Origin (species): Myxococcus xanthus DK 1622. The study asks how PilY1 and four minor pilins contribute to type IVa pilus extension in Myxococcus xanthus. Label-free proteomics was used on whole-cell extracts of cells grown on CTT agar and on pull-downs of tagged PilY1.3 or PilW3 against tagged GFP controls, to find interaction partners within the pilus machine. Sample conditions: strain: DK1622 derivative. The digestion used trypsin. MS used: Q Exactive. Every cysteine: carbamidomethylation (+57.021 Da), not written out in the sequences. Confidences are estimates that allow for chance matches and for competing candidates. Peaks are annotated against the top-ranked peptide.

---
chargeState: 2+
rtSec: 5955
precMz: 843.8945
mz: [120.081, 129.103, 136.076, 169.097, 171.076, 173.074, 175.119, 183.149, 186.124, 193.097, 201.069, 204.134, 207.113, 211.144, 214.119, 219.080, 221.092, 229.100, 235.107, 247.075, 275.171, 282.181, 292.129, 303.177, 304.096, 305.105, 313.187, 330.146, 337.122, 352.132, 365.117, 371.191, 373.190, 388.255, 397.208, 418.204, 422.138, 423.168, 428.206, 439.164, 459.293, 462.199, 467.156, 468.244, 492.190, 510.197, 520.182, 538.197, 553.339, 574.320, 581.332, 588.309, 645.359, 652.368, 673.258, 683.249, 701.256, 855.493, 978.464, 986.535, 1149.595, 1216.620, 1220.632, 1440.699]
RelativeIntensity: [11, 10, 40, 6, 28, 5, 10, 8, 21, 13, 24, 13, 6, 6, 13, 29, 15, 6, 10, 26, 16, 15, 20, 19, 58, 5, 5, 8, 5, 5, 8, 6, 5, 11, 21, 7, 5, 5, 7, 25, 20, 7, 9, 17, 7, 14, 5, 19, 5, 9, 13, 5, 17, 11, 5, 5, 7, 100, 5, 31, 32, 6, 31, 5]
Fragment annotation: 204.134 = y2, 275.171 = y3, 388.255 = y4, 459.293 = y5, 574.320 = y6, 645.359 = y7, 855.493 = y9, 986.535 = y10, 1149.595 = y11, 1220.632 = y12, 247.075 = b2, 304.096 = b3, 467.156 = b4, 538.197 = b5, 701.256 = b6, 129.103 = y1-H2O, 186.124 = y2-H2O, 520.182 = b5-H2O, 683.249 = b6-H2O, 219.080 = a2, 439.164 = a4, 183.149 = internal PI-CO, 193.097 = internal GY-CO, 207.113 = internal YA-CO, 211.144 = internal PI, 221.092 = internal GY, 229.100 = internal MP, 235.107 = internal YA, 282.181 = internal PIA, 292.129 = internal GYA, 352.132 = internal MGY, 371.191 = internal IADA, 397.208 = internal PIAD, 423.168 = internal MGYA, 468.244 = internal PIADA, 581.332 = internal PIADAL, 136.076 = Y immonium
Likeliest peptide: DMGYAYMPIADALAGK (confident)
Theoretical neutral mass: 1685.7793 Da; Precursor mass error: -2.9 ppm; Source protein: Alanine dehydrogenase (ald, Q1D4V2); Protein positions: 359-374; Order not shown by the fragments: D1-M2, P8-I9, G15-K16
Looks chimeric with: NVVDVLAPALVGM[+15.9949]DAADQFAVDQR/3 at m/z 844.09, with 175.119 = y1, 214.119 = b2, 303.177 = y2, 313.187 = b3, 418.204 = y3, 588.309 = y5, 978.464 = y8